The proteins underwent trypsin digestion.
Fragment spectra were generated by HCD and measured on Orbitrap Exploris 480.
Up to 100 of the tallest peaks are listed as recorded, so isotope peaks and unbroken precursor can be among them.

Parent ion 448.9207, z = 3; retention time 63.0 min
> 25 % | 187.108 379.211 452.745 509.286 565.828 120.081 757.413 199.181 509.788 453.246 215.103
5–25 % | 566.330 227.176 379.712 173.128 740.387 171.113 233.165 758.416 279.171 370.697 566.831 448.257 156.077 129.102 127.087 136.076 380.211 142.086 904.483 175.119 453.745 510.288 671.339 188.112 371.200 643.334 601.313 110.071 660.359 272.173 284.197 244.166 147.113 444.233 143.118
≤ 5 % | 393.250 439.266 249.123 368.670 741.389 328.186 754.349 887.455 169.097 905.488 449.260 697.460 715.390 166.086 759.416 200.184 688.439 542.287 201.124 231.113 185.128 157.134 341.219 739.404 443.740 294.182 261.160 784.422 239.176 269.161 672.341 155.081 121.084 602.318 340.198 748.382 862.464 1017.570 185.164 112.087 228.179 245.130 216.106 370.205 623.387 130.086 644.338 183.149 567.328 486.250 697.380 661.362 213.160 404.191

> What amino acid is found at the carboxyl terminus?
R = arginine.

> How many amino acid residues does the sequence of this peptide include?
Residues: 11.

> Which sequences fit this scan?
DVILFPTMRPR
Confidence in the match: 99%

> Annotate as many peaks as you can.
175.119 y1
272.173 y2
660.359 y5
757.413 y6
379.211 y6++
904.483 y7
452.745 y7++
1017.570 y8
509.286 y8++
565.828 y9++
215.103 b2
328.186 b3
542.287 y4-NH3
643.334 y5-NH3
739.404 y6-H2O
740.387 y6-NH3
370.205 y6-H2O++
370.697 y6-NH3++
887.455 y7-NH3
443.740 y7-H2O++
444.233 y7-NH3++
187.108 a2
185.164 internal VI-CO
199.181 internal IL-CO
213.160 internal VI
227.176 internal IL
233.165 internal LF-CO
245.130 internal FP
261.160 internal LF
486.250 internal PTMR
112.087 Imm-R-NH3
120.081 Imm-F
121.084 Imm-F isotope
188.112 a2 isotope
200.184 internal IL-CO isotope
216.106 b2 isotope
228.179 internal IL isotope
371.200 y6-NH3++ isotope
379.712 y6++ isotope
380.211 y6++ 2nd isotope
453.246 y7++ isotope
453.745 y7++ 2nd isotope
509.788 y8++ isotope
510.288 y8++ 2nd isotope
566.330 y9++ isotope
566.831 y9++ 2nd isotope
567.328 y9++ 3rd isotope
644.338 y5-NH3 isotope
661.362 y5 isotope
741.389 y6-NH3 isotope
758.416 y6 isotope
759.416 y6 2nd isotope
905.488 y7 isotope

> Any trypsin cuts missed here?
Missed sites: 0.

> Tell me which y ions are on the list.
y1, y2, y5, y6, y7, y8 and y9.

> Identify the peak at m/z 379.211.
Assignment for m/z 379.211: y6++, i.e. the last 6 residues (PTMRPR), charge 2+.